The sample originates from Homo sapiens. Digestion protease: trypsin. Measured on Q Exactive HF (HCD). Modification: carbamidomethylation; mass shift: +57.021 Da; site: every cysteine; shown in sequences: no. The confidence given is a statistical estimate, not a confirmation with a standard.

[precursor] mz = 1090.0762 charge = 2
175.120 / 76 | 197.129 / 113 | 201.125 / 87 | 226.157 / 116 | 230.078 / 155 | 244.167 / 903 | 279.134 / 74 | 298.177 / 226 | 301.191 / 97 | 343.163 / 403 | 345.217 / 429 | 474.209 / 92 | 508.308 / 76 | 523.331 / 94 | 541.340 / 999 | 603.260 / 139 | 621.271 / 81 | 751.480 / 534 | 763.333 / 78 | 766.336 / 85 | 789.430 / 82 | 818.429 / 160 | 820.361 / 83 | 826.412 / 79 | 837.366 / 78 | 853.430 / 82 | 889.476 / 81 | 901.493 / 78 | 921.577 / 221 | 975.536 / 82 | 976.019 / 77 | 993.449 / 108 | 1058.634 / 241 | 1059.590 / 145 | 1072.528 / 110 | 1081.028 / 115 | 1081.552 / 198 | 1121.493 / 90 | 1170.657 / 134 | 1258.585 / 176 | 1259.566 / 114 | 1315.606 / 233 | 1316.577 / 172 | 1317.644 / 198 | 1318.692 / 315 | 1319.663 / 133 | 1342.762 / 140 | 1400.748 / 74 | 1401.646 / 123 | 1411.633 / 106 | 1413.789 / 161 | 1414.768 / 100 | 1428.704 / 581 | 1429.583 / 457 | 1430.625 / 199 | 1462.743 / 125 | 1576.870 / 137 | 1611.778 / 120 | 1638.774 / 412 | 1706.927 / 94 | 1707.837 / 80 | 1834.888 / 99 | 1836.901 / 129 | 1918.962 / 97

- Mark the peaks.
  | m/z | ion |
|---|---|
| 244.167 | y2 +PK |
| 345.217 | y3 +T |
| 541.340 | y5 +PV |
| 751.480 | y7 +PI |
| 921.577 | y9 +GI |
| 1058.634 | y10 +H |
| 1342.762 | y12 +K(+27.99)Q |
| 1576.870 | y14 +YA |
| 975.536 | y17 2+ +LME |
| 230.078 | b2 +ND |
| 343.163 | b3 +L |
| 474.209 | b4 +M |
| 993.449 | b8 |
| 1121.493 | b9 +Q |
| 1638.774 | b14 |
| 1834.888 | b16 +PV |
| 226.157 | y2-H2O |
| 523.331 | y5-H2O |
| 621.271 | b10-NH3 2+ |
| 1411.633 | b12-NH3 |
| 1918.962 | b17-NH3 |
| 1081.552 | p-NH3 2+ |
| 197.129 | int(PV) |
| 201.125 | int(VT) |
| 298.177 | int(PVT) |

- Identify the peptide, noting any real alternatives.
  NDLMEYAK(+27.99)QHGIPIPVTPK
How sure: strong
Other candidates: n/a

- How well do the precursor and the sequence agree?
  Compared with the calculated m/z (1090.0644), the error amounts to +10.8 ppm.